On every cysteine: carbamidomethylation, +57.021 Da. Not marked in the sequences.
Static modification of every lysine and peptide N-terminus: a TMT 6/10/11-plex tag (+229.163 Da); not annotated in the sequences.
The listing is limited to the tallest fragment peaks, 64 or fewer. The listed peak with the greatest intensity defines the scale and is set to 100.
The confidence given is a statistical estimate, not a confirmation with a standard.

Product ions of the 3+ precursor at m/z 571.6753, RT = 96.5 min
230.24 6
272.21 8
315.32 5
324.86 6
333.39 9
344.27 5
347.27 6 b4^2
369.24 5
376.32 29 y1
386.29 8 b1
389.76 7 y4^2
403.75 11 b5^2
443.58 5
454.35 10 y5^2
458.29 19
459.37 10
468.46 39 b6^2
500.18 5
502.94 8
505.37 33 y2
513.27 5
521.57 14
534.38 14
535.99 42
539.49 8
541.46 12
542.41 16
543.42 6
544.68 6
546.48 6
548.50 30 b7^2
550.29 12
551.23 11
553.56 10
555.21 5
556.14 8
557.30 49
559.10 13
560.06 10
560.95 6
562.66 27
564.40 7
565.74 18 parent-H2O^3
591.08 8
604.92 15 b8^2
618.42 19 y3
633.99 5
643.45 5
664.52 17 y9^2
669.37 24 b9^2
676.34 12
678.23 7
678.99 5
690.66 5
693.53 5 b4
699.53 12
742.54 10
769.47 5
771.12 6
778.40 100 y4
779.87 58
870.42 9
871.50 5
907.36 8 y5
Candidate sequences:
1. RPPILECLEK	0.99
Modified residues: only the fixed ones
Formula: C71[13C]8H135N17[15N]2O20S
Theoretical neutral mass: 1712.0061 Da
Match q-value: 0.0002
Observed mass: 1712.004 Da
Residues whose order the peaks leave open: P2-I4

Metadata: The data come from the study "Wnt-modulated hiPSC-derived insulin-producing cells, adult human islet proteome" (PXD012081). Species sampled: Homo sapiens. Sample details: run type: fraction series; material: hiPSC-derived pancreatic endocrine cells and adult pancreatic islets (mixed in TMT pool); extract: basic pH reversed-phase peptide fraction. The peptides come from proteins digested with trypsin. The measurements used Orbitrap Fusion as the mass spectrometer and CID for fragmentation. Expect fragment mass errors of up to 0.5 m/z.